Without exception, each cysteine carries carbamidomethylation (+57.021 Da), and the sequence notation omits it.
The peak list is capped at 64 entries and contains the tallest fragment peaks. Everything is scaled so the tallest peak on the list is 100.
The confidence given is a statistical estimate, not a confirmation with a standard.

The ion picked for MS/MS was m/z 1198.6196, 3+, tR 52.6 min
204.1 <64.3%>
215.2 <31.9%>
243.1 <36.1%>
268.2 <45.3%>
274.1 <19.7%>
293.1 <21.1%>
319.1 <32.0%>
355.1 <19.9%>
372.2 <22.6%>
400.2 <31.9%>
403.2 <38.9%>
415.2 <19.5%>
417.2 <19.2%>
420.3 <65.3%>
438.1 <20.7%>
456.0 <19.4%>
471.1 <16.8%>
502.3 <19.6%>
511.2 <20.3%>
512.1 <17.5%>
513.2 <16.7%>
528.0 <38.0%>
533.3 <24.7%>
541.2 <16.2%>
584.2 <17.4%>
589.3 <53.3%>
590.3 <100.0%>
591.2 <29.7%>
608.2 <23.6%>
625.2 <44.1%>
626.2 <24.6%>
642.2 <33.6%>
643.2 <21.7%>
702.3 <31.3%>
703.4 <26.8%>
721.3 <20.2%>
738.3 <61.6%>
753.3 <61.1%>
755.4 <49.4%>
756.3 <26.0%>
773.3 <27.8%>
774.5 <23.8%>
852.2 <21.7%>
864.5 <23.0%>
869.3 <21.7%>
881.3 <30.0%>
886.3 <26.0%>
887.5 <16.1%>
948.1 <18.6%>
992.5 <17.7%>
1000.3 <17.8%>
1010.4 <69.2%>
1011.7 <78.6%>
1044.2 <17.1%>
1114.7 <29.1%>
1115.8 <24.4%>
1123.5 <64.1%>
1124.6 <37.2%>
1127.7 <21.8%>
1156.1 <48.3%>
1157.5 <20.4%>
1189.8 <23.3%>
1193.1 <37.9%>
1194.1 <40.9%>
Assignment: LTANQNLMIANVSSDKKEEISALIEQYGLTDGK (99%)
Elemental formula: C154H257N41O55S; Calculated mass: 3592.8294 Da; Mass error: +2.1 ppm; Bonds covered: 17 of 32; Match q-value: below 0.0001; Protein's organism: Bacillus subtilis
Peaks accounted for:
204.1 <64.3%> [y2]
215.2 <31.9%> [b2]
243.1 <36.1%> [?]
268.2 <45.3%> [?]
274.1 <19.7%> [?]
293.1 <21.1%> [?]
319.1 <32.0%> [y3]
355.1 <19.9%> [?]
372.2 <22.6%> [a4]
400.2 <31.9%> [b4]
403.2 <38.9%> [?]
415.2 <19.5%> [?]
417.2 <19.2%> [?]
420.3 <65.3%> [y4]
438.1 <20.7%> [?]
456.0 <19.4%> [?]
471.1 <16.8%> [?]
502.3 <19.6%> [?]
511.2 <20.3%> [b5-NH3]
512.1 <17.5%> [?]
513.2 <16.7%> [?]
528.0 <38.0%> [?]
533.3 <24.7%> [y5]
541.2 <16.2%> [?]
584.2 <17.4%> [?]
589.3 <53.3%> [?]
590.3 <100.0%> [y6]
591.2 <29.7%> [y6 iso1]
608.2 <23.6%> [?]
625.2 <44.1%> [?]
626.2 <24.6%> [?]
642.2 <33.6%> [b6]
643.2 <21.7%> [?]
702.3 <31.3%> [?]
703.4 <26.8%> [?]
721.3 <20.2%> [?]
738.3 <61.6%> [?]
753.3 <61.1%> [y7]
755.4 <49.4%> [b7]
756.3 <26.0%> [b7 iso1]
773.3 <27.8%> [?]
774.5 <23.8%> [?]
852.2 <21.7%> [?]
864.5 <23.0%> [y8-NH3]
869.3 <21.7%> [?]
881.3 <30.0%> [y8]
886.3 <26.0%> [b8]
887.5 <16.1%> [b8 iso1]
948.1 <18.6%> [?]
992.5 <17.7%> [y9-H2O]
1000.3 <17.8%> [?]
1010.4 <69.2%> [y9]
1011.7 <78.6%> [y18²⁺]
1044.2 <17.1%> [b19²⁺]
1114.7 <29.1%> [?]
1115.8 <24.4%> [?]
1123.5 <64.1%> [y10]
1124.6 <37.2%> [y10 iso1]
1127.7 <21.8%> [?]
1156.1 <48.3%> [y21²⁺]
1157.5 <20.4%> [?]
1189.8 <23.3%> [?]
1193.1 <37.9%> [?]
1194.1 <40.9%> [?]

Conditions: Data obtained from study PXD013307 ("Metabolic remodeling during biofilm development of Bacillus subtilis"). Taxonomy: Bacillus subtilis subsp. subtilis NCIB 3610 = ATCC 6051 = DSM 10. Sample details: strain: NCIB 3610; material: pellicle biofilm cells; time: 32 h. The proteins were cleaved with trypsin. The fragments were produced by HCD. Fragment tolerance: 0.5 m/z.